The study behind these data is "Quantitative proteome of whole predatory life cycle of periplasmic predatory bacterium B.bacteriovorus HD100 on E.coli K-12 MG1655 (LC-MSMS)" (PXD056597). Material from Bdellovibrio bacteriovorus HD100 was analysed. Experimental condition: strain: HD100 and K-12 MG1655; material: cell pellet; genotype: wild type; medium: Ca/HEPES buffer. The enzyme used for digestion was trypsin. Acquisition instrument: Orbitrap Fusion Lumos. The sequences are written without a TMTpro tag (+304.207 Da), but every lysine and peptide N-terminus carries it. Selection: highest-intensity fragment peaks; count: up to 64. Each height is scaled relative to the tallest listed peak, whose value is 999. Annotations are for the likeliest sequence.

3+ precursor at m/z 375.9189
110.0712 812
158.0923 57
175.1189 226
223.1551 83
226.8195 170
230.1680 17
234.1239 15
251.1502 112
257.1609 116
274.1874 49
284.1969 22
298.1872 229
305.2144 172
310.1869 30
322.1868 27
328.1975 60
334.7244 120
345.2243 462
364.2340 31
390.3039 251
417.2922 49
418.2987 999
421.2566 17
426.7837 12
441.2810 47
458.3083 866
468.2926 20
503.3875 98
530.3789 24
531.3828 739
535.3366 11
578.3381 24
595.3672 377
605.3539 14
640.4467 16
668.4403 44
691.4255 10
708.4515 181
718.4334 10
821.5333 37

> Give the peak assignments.
  110.0712 imm H
  158.0923 y1-17
  175.1189 y1
  223.1551 int IH-28
  251.1502 int IH
  257.1609 y2-17
  274.1874 y2
  284.1969 int LAV
  298.1872 y5(2+)
  305.2144 cleaved tag
  322.1868 int HLA
  328.1975 y3-17
  334.7244 b3(2+)
  345.2243 y3
  364.2340 int IHL
  390.3039 a1
  418.2987 b1
  421.2566 int HLAV
  426.7837 b5(2+)
  441.2810 y4-17
  458.3083 y4
  503.3875 a2
  531.3828 b2
  578.3381 y5-17
  595.3672 y5
  640.4467 a3
  668.4403 b3
  691.4255 y6-17
  708.4515 y6

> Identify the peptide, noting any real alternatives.
#1 LIHLAVR (very strong)

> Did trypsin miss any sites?
None present.

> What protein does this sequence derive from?
Ppx/GppA phosphatase N-terminal domain-containing protein (B9G79_13535, A0A1Z3NAN8), residues 133 to 139.

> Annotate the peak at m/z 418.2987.
The ion observed at m/z 418.2987 is b1. It represents the first residue (L), charge 1+.

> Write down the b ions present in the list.
b1, b2, b3 and b5.